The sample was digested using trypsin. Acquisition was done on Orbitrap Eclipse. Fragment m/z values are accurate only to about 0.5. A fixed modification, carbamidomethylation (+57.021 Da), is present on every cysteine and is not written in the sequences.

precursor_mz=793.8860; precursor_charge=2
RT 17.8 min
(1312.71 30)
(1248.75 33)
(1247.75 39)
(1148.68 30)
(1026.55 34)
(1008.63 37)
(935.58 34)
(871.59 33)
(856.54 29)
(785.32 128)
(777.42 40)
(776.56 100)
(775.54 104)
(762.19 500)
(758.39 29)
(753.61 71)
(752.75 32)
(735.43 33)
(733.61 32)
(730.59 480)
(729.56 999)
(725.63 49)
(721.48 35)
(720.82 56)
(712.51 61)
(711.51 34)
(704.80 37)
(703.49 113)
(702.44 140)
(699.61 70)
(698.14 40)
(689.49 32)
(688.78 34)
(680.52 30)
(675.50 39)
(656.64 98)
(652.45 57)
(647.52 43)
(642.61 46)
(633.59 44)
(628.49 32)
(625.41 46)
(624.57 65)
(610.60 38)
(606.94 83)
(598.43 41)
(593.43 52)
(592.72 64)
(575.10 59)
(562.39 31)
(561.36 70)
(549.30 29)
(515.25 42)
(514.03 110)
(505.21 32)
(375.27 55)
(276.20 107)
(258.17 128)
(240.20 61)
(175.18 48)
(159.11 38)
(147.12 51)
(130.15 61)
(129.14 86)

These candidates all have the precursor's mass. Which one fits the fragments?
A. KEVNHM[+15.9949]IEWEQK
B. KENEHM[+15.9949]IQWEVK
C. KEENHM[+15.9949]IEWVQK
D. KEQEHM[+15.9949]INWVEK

D

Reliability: very strong
Peak labels: y1 147.12, y2 276.20, y3 375.27, y4 561.36, y5 675.50, y7 935.58, y11(2+) 729.56, b2 258.17, b5 652.45, b8 1026.55, b8(2+) 514.03, b9(2+) 606.94, y1-H2O 129.14, y10-NH3 1312.71, b2-H2O 240.20, b8-H2O 1008.63, b10(2+) or y10-H2O(2+) 656.64, Imm-W 159.11, y4 iso1 562.39